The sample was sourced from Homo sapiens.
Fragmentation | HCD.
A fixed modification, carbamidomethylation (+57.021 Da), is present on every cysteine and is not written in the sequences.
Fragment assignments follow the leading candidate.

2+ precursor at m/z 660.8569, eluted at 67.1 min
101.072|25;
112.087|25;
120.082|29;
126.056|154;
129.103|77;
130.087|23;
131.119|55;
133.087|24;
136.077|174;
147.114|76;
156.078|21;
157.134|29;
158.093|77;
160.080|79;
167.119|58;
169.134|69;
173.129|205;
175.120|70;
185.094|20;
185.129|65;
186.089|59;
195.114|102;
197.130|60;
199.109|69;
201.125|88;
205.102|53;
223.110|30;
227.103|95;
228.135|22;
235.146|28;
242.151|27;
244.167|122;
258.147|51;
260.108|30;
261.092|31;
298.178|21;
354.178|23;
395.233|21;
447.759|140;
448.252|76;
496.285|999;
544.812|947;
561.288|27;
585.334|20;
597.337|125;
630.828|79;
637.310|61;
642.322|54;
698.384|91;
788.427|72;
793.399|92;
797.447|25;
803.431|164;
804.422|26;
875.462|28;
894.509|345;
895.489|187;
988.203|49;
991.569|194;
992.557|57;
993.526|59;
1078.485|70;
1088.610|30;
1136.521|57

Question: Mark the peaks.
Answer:
Q immonium: 101.072
y1-H2O: 129.103
y1-NH3: 130.087
y1: 147.114
int(PP-CO): 167.119
int(PV-CO): 169.134
int(VT-CO): 173.129
int(PP): 195.114
int(PV): 197.130
int(TP): 199.109
int(VT): 201.125
a2: 205.102
y2: 244.167
int(PVT): 298.178
int(PQQ): 354.178
int(PPVT): 395.233
y8++: 447.759
y9++: 496.285
y10++: 544.812
y5: 597.337
y6: 698.384
y8: 894.509
y9: 991.569
y10: 1088.610

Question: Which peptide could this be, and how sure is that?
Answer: MTPPPVTPQQPK, probability 99%

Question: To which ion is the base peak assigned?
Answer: The peak at m/z 496.285 is assigned to y9++, which represents the last 9 residues (PPVTPQQPK), charge 2+.